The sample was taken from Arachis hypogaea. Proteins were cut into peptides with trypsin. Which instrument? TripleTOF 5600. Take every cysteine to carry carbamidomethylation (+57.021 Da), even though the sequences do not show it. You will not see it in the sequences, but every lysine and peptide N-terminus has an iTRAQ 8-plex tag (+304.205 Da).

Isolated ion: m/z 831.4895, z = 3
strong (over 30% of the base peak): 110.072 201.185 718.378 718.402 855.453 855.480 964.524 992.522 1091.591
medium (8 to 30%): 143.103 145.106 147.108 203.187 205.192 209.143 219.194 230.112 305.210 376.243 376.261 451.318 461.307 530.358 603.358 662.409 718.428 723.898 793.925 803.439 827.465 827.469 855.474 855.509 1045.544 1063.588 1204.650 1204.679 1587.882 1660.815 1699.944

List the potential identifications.
1) ALNDHHVLLEGTLLKPN (0.99)

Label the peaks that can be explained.
- Imm-H, 110.07
- b5, 855.45
- b4, 718.40
- b6, 992.52
- b7, 1091.59
- a6, 964.52
- b8, 1204.68
- b1, 376.24
- intact tag, 305.21
- y2, 230.11
- a7, 1063.59
- int(KP), 530.36
- b10²⁺, 723.90
- a5, 827.47
- b12-H2O²⁺, 793.93
- y3, 662.41
- b13-H2O, 1699.94

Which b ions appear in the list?
b1, b4, b5, b6, b7, b8 and b10.

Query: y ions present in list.
y2 and y3.

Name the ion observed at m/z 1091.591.
The peak at m/z 1091.591 is b7: the first 7 residues (ALNDHHV), charge 1+.